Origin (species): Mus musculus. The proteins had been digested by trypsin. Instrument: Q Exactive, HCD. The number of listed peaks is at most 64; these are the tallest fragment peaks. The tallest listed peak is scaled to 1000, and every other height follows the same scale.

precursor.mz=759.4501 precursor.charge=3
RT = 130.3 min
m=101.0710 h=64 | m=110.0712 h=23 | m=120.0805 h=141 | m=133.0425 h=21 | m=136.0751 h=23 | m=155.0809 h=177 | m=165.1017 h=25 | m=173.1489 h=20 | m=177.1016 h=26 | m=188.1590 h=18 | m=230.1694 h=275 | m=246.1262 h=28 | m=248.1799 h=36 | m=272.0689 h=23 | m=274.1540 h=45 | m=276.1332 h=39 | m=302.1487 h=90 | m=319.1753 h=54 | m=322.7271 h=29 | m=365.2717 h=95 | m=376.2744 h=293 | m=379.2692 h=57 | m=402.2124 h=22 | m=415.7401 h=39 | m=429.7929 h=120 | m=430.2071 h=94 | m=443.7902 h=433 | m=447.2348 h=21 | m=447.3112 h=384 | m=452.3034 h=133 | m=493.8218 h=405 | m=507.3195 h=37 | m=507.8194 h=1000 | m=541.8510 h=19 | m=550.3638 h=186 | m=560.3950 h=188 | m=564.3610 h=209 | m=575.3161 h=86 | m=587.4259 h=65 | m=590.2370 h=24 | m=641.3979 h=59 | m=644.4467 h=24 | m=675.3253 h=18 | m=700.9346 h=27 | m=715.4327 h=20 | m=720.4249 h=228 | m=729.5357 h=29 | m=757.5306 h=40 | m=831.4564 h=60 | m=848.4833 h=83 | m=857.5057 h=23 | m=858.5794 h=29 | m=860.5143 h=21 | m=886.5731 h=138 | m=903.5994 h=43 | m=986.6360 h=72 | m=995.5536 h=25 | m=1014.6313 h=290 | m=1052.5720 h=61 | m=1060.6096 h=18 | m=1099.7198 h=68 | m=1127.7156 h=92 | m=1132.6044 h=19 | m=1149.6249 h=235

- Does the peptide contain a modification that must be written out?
  Yes, the peptide carries a TMT 6/10/11-plex tag on the N-terminus, a TMT 6/10/11-plex tag on K1, carbamidomethylation on C11 and a TMT 6/10/11-plex tag on K14.

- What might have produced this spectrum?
  - (tmt)-K(tmt)GLEQIPGFQC(cam)LAK(tmt) (0.99)

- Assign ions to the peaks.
  101.07 immonium Q, 120.08 immonium F, 133.04 immonium C(cam), 155.08 PG internal, 230.17 tag ion, 276.13 FQ internal, 302.15 PGF internal, 322.73 b2(2+), 376.27 y1, 379.27 b3(2+), 430.21 PGFQ internal, 443.79 b4(2+), 447.31 y2, 507.82 b5(2+), 560.40 y3, 564.36 b6(2+), 575.32 y8(2+), 587.43 b1, 590.24 PGFQC(cam) internal, 641.40 b8(2+), 644.45 b2, 720.42 y4, 729.54 a3, 757.53 b3, 831.46 y5-NH3, 848.48 y5, 858.58 a4, 886.57 b4, 986.64 a5, 995.55 y6, 1014.63 b5, 1052.57 y7, 1099.72 a6, 1127.72 b6, 1132.60 y8-NH3, 1149.62 y8

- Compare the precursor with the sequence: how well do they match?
  The error is -2.0 ppm, given a calculated m/z of 759.4516.

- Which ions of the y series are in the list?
  y1, y2, y3, y4, y5, y6, y7 and y8.

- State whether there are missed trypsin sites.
  1 found, after K1.